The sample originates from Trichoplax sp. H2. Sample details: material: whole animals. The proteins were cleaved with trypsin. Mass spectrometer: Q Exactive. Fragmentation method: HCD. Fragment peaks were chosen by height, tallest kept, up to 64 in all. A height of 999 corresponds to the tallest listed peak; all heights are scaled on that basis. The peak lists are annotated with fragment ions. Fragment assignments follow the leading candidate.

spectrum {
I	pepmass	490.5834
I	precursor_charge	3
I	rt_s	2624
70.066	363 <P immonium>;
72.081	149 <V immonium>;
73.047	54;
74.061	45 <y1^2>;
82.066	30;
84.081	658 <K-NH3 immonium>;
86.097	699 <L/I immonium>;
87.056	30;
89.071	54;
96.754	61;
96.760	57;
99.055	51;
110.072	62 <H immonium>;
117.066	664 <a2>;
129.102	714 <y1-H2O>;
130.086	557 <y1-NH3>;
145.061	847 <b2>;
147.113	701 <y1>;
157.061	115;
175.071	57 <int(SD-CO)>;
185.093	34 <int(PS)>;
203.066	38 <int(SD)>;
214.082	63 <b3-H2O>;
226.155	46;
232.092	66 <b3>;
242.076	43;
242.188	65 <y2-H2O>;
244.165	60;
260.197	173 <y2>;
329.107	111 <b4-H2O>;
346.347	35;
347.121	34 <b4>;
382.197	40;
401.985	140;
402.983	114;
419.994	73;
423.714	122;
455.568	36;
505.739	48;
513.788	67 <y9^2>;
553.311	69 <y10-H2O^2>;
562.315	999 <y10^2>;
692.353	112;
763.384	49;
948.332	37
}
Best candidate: SGSDPSHRDVATLK
Posterior probability: 90%
Molecular formula: C60H100N20O23; Calculated monoisotopic mass: 1468.7270 Da; Precursor error: +0.9 ppm; Bond coverage: 6 of 13; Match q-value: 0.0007; Neutral mass: 1468.728 Da